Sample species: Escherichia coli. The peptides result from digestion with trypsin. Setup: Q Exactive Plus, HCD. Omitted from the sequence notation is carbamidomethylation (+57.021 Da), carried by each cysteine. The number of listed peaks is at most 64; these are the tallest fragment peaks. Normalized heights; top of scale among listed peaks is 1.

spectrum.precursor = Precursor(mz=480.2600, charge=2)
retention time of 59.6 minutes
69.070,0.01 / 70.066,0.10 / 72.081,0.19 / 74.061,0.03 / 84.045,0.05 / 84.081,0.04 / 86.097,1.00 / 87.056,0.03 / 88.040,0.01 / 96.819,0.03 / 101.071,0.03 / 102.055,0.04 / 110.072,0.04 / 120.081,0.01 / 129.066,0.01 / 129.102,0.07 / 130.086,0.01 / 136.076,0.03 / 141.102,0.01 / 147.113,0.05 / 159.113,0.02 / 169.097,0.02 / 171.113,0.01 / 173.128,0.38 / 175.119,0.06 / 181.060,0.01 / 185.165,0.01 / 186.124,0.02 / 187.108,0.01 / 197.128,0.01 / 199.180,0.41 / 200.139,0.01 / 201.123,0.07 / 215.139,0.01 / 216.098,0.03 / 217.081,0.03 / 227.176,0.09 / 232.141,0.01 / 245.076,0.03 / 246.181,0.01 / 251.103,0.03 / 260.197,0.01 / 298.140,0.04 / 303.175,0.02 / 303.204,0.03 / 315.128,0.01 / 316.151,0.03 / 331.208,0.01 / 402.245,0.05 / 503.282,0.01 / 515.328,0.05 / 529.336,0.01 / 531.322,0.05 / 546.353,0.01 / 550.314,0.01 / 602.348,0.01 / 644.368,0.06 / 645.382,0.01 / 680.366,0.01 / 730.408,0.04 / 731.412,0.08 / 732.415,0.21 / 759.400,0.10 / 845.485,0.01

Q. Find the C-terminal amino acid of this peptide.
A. Arginine (R).

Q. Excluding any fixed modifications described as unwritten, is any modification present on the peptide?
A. None to report.

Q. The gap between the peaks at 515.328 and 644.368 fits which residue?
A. A residue mass of 129.043, that of glutamate (E), matches the observed gap of 129.040.

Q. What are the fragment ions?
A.
  175.119 y1 +R
  303.175 y2 +Q
  402.245 y3 +V
  515.328 y4 +L
  644.368 y5 +E
  759.400 y6 +D
  201.123 b2 +SL
  316.151 b3 +D
  298.140 b3-H2O
  173.128 a2
  217.081 int DE-CO
  245.076 int DE
  72.081 V immonium
  84.045 E-H2O immonium
  86.097 L/I immonium
  88.040 D immonium
  101.071 Q immonium
  102.055 E immonium

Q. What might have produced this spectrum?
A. SLDELVQR
Estimated confidence: 99%

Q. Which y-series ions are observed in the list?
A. y1, y2, y3, y4, y5 and y6.